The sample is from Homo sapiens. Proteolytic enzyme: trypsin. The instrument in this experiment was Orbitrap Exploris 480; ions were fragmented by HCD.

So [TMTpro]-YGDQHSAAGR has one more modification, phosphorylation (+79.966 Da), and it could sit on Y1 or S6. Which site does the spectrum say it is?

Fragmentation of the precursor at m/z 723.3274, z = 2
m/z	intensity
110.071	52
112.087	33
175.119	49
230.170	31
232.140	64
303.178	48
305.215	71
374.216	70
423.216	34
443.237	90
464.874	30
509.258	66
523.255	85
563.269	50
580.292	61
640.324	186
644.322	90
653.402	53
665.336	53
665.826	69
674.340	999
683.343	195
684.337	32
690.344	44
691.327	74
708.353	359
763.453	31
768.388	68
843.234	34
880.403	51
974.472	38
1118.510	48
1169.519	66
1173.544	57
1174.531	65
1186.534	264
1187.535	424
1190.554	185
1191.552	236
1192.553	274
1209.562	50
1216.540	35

The location is S6: [TMTpro]-YGDQHS[Phospho]AAGR. Placement on S6 fits b_3 at 640.324 and b_4 at 768.388; placement on Y1 does not.

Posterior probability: 99%
Explained peaks:
m/z 110.071: immonium H
m/z 112.087: immonium R-NH3
m/z 175.119: y_1
m/z 232.140: y_2
m/z 303.178: y_3
m/z 305.215: whole tag
m/z 374.216: y_4
m/z 443.237: y_5-H3PO4
m/z 523.255: b_7-H3PO4++
m/z 580.292: y_6-H3PO4
m/z 640.324: b_3
m/z 674.340: precursor-H3PO4++
m/z 708.353: y_7-H3PO4
m/z 768.388: b_4
m/z 880.403: y_9-H3PO4
m/z 974.472: b_6-H3PO4
m/z 1173.544: b_9-H3PO4